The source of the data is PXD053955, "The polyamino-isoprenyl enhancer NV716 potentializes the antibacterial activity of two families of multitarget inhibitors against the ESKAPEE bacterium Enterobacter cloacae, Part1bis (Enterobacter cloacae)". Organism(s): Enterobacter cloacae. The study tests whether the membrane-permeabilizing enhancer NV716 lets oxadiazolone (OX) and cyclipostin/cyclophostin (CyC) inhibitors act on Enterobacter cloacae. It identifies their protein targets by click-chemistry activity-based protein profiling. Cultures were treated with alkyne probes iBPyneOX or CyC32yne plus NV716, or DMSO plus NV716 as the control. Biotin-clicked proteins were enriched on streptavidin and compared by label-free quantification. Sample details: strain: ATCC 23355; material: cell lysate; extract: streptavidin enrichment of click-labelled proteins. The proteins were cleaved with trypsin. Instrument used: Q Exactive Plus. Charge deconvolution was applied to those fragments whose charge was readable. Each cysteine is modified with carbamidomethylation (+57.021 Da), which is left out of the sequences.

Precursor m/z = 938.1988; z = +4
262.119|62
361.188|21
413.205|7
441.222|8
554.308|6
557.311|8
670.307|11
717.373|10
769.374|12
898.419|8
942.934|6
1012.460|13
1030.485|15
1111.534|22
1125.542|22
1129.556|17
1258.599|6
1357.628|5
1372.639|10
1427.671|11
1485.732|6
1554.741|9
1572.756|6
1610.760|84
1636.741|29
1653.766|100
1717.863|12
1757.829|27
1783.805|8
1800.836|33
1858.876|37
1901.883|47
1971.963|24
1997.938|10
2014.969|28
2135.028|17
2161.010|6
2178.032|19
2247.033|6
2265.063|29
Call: FNVPVTDEQVENLSYITFPEGSEEHK(carb)YLHER
Match probability: 0.90
PTMs: carbamylation on K26
Monoisotopic mass: 3748.7645 Da
Precursor error: +0.4 ppm
Matched intensity: 65%
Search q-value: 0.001
Protein: Pyruvate dehydrogenase E1 component (aceE, A0A330GE00)
Residues: 425-455
Protein's organism: Enterobacter cloacae
Precursor neutral mass: 3748.766 Da
Order taken from the database: F1-N2, P4-V5, T6-Q9, P19-E20, G21-K26, H29-R31
Peak assignments:
262.119|62 (b2+)
361.188|21 (b3+)
413.205|7 (internal-PVTD)
441.222|8 (y3+)
554.308|6 (y4+)
557.311|8 (b5+)
670.307|11 (internal-PVTDEQ)
717.373|10 (y5+)
769.374|12 (?)
898.419|8 (?)
942.934|6 (y15-NH3++)
1012.460|13 (?)
1030.485|15 (b9+)
1111.534|22 (?)
1125.542|22 (?)
1129.556|17 (b10+)
1258.599|6 (b11+)
1357.628|5 (?)
1372.639|10 (b12+)
1427.671|11 (y11+)
1485.732|6 (b13+)
1554.741|9 (b14-H2O+)
1572.756|6 (b14+)
1610.760|84 (?)
1636.741|29 (y13-NH3+)
1653.766|100 (y13+)
1717.863|12 (?)
1757.829|27 (?)
1783.805|8 (y14-NH3+)
1800.836|33 (y14+)
1858.876|37 (?)
1901.883|47 (y15+)
1971.963|24 (?)
1997.938|10 (y16-NH3+)
2014.969|28 (y16+)
2135.028|17 (?)
2161.010|6 (y17-NH3+)
2178.032|19 (y17+)
2247.033|6 (?)
2265.063|29 (y18+)